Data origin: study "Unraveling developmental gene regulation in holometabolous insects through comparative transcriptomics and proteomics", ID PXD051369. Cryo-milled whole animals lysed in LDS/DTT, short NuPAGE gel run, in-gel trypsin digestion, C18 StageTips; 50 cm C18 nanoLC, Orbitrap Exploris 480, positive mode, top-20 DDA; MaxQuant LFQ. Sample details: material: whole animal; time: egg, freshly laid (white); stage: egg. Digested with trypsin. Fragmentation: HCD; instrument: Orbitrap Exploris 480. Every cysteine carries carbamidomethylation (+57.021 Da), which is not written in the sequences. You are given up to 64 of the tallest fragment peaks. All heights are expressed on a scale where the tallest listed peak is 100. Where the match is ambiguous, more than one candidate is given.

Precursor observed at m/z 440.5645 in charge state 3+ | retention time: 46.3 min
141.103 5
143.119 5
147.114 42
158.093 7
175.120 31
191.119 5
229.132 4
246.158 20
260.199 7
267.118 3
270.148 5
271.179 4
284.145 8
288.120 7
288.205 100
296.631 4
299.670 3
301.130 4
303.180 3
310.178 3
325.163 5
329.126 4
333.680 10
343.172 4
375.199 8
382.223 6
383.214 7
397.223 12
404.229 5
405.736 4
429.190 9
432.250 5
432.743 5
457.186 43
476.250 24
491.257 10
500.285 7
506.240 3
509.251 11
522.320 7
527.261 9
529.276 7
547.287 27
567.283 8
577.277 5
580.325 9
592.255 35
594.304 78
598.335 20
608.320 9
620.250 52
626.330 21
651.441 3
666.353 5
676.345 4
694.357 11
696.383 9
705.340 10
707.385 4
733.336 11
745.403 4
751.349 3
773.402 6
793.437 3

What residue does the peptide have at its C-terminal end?
Arginine [R].

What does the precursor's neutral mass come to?
The neutral mass is 1318.672 Da, from (m/z − 1.00728) × 3.

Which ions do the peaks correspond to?
175.120 (y1), 246.158 (y2), 375.199 (y3), 476.250 (y4), 547.287 (y5), 694.357 (y6), 343.172 (b3), 527.261 (b5), 626.330 (b6), 773.402 (b7), 158.093 (y1-NH3), 229.132 (y2-NH3), 529.276 (y5-H2O), 676.345 (y6-H2O), 325.163 (b3-H2O), 509.251 (b5-H2O), 608.320 (b6-H2O), 598.335 (a6), 745.403 (a7)

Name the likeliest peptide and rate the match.
EGRPSVFATEAR
Assignment confidence: 0.99
Next best: none

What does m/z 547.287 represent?
The annotation at m/z 547.287 is y5, which stands for the last 5 residues (ATEAR), charge 1+.